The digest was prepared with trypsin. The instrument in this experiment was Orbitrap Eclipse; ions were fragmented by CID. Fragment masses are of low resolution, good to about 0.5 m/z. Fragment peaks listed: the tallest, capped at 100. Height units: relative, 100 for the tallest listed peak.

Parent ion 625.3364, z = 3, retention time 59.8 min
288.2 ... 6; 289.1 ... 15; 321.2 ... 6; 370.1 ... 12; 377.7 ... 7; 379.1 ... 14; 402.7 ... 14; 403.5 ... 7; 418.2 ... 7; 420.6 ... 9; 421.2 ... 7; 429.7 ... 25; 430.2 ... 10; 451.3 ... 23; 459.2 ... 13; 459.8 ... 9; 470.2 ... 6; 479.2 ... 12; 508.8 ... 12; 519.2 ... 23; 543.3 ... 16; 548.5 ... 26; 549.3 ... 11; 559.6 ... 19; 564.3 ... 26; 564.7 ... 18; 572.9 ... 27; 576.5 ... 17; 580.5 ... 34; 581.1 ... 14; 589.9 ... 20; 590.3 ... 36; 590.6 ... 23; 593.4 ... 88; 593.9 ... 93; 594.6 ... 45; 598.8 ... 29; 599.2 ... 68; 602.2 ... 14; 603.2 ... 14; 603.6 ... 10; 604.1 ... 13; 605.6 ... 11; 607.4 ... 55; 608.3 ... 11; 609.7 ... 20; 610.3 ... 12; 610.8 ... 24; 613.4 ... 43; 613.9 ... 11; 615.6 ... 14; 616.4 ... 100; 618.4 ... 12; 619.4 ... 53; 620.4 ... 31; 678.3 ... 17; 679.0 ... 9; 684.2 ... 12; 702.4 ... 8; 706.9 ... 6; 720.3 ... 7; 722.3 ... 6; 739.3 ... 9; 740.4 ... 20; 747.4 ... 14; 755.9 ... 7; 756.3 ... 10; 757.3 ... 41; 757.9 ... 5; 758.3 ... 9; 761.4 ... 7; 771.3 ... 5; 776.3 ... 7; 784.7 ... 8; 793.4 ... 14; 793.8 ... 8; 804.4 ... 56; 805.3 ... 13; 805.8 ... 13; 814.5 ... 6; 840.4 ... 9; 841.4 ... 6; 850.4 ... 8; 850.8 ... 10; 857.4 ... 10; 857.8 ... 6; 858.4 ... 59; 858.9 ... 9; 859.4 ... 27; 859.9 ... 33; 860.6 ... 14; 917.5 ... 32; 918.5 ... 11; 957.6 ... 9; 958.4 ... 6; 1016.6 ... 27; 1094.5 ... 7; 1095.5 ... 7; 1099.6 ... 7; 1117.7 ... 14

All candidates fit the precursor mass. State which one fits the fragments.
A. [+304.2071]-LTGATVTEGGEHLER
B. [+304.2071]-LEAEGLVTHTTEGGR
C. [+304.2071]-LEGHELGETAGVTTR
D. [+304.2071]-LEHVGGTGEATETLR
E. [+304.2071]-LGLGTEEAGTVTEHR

B, sequence [+304.2071]-LEAEGLVTHTTEGGR.

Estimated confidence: very strong
Peaks accounted for: y3+ at 289.1, y5+ at 519.2, y7+ at 757.3, y7++ at 379.1, y8+ at 858.4, y8++ at 429.7, y9++ at 479.2, y11++ at 564.3, b3+ at 618.4, b4+ at 747.4, b5+ at 804.4, b6+ at 917.5, b7+ at 1016.6, b7++ at 508.8, b8+ at 1117.7, b10++ at 678.3, b12++ at 793.4, b14++ at 850.4, y6-H2O+ at 602.2, y6-NH3+ at 603.2, y9-H2O++ at 470.2, b8-H2O+ at 1099.6, a3+ at 590.3, parent-H2O+++ at 619.4, b5+ iso1 at 805.3, b6+ iso1 at 918.5